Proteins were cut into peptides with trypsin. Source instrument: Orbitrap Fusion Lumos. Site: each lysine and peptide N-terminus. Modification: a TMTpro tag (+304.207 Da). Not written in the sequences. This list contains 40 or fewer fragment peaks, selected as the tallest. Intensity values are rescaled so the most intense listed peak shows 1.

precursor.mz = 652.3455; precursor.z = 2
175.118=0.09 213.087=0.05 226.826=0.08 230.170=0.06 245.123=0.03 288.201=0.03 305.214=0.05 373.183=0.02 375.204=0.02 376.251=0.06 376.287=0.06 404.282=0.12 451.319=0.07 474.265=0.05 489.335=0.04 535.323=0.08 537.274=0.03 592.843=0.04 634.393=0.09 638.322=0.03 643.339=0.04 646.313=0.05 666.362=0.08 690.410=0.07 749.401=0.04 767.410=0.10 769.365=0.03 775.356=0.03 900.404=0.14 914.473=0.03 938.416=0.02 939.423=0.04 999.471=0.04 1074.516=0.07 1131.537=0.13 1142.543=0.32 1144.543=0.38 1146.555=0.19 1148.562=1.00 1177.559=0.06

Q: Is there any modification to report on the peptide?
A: No, there is none to report.

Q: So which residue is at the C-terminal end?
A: R = arginine.

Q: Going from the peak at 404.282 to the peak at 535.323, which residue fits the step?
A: For a gap of 131.041, the match is methionine (M), with residue mass 131.040.

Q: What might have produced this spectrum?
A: VMMTFQSR (99%)

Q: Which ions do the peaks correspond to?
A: y7+ at 900.404; b1+ at 404.282; b4+ at 767.410; y1+ at 175.118; b3+ at 666.362; b2+ at 535.323; a1+ at 376.287; tag ion at 305.214; b4-H2O+ at 749.401; parent-H2O++ at 643.339; b5+ at 914.473; y6+ at 769.365; y5+ at 638.322; y4+ at 537.274; y2-NH3+ at 245.123; y3-NH3+ at 373.183
Likely interfering peptide: ALSNPDLYEGDGELR, 3+, precursor 651.67. Ions: y2+ at 288.201; y4+ at 474.265; b2+ at 489.335; y6+ at 646.313; b4+ at 690.410; y7+ at 775.356; y8+ at 938.416